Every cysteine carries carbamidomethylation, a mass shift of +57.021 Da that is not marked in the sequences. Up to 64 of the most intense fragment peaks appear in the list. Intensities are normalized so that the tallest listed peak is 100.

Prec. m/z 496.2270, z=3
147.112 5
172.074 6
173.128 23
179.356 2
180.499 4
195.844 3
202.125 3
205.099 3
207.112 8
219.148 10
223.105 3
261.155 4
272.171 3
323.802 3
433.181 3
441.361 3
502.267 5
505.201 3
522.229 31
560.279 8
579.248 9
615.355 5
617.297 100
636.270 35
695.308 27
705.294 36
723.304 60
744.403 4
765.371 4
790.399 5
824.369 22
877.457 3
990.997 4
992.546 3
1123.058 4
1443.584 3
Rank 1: RSYDGGSFGGQNNK
Confidence in the match: 99%
Other candidates: n/a
PTMs: none
Error: -0.3 ppm
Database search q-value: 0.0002
Organism: Caenorhabditis elegans
Observed mass: 1485.659 Da
Ion assignments: 147.11 [y1] | 261.16 [y2] | 505.20 [b4-NH3] | 522.23 [b4] | 560.28 [y5] | 579.25 [b5] | 617.30 [y6] | 636.27 [b6] | 695.31 [a7] | 705.29 [b7-H2O] | 723.30 [b7]

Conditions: The sample was prepared from Caenorhabditis elegans. Proteins were digested with trypsin. MS/MS acquired on Q Exactive. The software merged each recognised isotope cluster into one peak at charge 1.